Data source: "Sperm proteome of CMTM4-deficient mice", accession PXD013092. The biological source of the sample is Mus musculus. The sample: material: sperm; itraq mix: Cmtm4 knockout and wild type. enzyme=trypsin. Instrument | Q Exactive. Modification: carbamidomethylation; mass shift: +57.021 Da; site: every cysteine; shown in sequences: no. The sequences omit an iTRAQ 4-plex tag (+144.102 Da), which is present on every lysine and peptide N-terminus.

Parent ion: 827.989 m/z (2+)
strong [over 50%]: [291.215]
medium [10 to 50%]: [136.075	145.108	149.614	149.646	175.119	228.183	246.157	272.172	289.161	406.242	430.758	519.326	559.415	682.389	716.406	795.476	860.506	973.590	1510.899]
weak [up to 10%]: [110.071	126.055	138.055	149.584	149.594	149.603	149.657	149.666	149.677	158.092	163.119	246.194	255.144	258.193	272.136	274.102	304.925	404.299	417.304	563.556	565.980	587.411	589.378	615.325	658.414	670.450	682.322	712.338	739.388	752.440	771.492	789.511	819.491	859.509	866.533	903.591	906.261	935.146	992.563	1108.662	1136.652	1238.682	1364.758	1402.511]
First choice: KGLTGDIYLDK - secure
Theoretical neutral mass: 1653.9667 Da; Bond coverage: 7 of 10; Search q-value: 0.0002; Protein's organism: Mus musculus; Order taken from the database: G2-L3, T4-D6
Ions assigned: 291.215 is y1; 406.242 is y2; 519.326 is y3; 682.389 is y4; 795.476 is y5; 1238.682 is y10; 417.304 is b1; 587.411 is b3; 860.506 is b6; 430.758 is b6++; 973.590 is b7; 1136.652 is b8; 1364.758 is b10; 670.450 is b4-H2O; 559.415 is a3; 1108.662 is a8; 274.102 is int(TGD); 136.075 is immonium Y; 145.108 is intact tag